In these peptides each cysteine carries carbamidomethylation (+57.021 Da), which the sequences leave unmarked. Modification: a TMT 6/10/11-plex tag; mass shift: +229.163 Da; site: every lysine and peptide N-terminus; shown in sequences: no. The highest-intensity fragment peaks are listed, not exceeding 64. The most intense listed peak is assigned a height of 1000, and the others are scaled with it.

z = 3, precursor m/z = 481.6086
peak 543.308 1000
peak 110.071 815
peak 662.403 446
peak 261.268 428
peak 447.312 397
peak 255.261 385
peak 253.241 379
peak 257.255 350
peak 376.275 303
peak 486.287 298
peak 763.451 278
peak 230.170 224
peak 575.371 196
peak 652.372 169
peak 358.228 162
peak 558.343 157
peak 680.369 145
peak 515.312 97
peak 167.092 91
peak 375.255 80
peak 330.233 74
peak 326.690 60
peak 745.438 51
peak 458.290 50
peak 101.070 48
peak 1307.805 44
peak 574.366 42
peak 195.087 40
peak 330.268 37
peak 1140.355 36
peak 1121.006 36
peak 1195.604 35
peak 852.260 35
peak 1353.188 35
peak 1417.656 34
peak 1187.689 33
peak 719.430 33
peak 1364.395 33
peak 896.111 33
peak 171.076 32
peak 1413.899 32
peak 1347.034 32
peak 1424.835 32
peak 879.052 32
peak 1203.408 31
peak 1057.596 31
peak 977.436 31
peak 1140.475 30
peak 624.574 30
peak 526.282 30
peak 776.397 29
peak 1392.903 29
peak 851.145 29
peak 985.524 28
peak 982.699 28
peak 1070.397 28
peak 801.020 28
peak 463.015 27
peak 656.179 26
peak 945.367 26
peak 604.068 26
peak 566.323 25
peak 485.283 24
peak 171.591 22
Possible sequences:
- QQGHTSQAK, probability 0.99
PTMs: only the fixed ones | Chemical formula: C55[13C]8H105N17[15N]2O19 | Mass error: -0.2 ppm | Intensity explained: 64% | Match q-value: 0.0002 | Taxon: Mytilus galloprovincialis | Residues the ladder does not order: none
Peak annotations: 101.070 = imm. Q, 110.071 = imm. H, 167.092 = int(GH-28), 195.087 = int(GH), 230.170 = intact tag, 330.233 = a1, 358.228 = b1, 376.275 = y1, 447.312 = y2, 458.290 = a2, 486.287 = b2, 515.312 = a3, 526.282 = b3-17, 543.308 = b3, 558.343 = y3-17, 575.371 = y3, 652.372 = a4, 662.403 = y4, 680.369 = b4, 745.438 = y5-18, 763.451 = y5

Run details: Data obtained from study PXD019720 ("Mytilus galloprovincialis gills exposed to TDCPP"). Sample origin: Mytilus galloprovincialis. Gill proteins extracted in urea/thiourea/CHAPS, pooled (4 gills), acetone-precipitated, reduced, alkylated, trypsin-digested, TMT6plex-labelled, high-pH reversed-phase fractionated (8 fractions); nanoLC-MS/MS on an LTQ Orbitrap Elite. Conditions of this sample: run type: fraction series; material: gills; mixed conditions: control, solvent control (acetone) and TDCPP 10 µg/L at 7 and 28 days; extract: high pH reversed-phase peptide fraction; fraction: fraction 7. Cleaved with trypsin. Note that the instrument was LTQ Orbitrap Elite.